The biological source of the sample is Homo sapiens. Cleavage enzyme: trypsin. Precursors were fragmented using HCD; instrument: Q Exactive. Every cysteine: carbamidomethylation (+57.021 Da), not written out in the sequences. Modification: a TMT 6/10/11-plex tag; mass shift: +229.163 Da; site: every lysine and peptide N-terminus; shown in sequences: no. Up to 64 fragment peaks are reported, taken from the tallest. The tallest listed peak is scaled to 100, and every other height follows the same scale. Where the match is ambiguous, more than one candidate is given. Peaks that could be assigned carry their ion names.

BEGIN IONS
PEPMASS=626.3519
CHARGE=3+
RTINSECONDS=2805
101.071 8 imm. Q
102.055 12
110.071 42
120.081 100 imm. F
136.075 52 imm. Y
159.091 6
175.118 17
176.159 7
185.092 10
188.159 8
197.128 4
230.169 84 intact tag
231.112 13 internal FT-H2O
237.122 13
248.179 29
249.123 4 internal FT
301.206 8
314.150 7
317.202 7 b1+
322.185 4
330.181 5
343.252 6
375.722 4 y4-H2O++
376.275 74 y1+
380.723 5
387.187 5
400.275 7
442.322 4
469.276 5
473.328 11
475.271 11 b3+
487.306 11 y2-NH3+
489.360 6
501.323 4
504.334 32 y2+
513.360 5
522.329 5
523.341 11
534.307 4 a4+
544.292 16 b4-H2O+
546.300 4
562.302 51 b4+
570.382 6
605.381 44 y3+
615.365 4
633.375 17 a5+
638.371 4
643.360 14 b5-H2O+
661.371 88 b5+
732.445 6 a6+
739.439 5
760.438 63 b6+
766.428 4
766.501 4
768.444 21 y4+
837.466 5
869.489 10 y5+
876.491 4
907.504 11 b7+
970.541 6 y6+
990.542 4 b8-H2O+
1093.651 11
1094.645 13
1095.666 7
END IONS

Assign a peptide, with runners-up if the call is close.
SSASVVFTTYTQK
Estimated probability: 99%

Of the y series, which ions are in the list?
y1, y2, y3, y4, y5 and y6.

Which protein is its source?
Golgi to ER traffic protein 4 homolog (GET4, Q7L5D6), residues 210 to 222.